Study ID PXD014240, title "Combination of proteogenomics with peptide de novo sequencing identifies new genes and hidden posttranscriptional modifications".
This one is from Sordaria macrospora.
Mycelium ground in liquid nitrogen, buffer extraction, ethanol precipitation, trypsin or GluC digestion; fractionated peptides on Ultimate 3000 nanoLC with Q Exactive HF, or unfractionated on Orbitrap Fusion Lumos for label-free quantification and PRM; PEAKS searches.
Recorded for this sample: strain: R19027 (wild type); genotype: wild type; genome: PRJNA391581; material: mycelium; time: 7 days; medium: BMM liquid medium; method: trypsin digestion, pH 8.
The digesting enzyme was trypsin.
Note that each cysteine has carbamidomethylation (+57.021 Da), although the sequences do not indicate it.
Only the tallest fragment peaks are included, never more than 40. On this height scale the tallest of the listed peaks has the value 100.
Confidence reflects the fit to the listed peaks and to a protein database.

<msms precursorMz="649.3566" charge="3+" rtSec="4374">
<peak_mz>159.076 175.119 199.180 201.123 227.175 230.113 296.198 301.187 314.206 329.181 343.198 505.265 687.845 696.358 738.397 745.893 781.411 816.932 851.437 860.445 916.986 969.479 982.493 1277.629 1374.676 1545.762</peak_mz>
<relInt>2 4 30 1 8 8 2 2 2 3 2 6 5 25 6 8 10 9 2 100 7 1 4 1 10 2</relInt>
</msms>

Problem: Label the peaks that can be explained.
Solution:
- y(1)+ +R, 175.119
- y(6)+, 738.397
- y(8)++ +RD, 505.265
- y(12)++, 696.358
- y(13)++ +V, 745.893
- y(14)++ +A, 781.411
- y(15)++ +A, 816.932
- y(16)++ +S, 860.445
- y(17)++ +I, 916.986
- b(2)+ +II, 227.175
- b(3)+ +S, 314.206
- y(11)-NH3+, 1277.629
- y(12)-NH3+, 1374.676
- y(12)-NH3++, 687.845
- y(16)-H2O++, 851.437
- b(3)-H2O+, 296.198
- a(2)+, 199.180
- internal SA, 159.076
- internal IS, 201.123
- internal SAA, 230.113
- internal SAAV, 329.181
- internal ISAA, 343.198

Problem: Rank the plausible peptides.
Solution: IISAAVPGLDRDMLAFTR (0.99)

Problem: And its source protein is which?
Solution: chitinase (SMACR_07398, A0A8S8ZNH4), residues 180 to 197.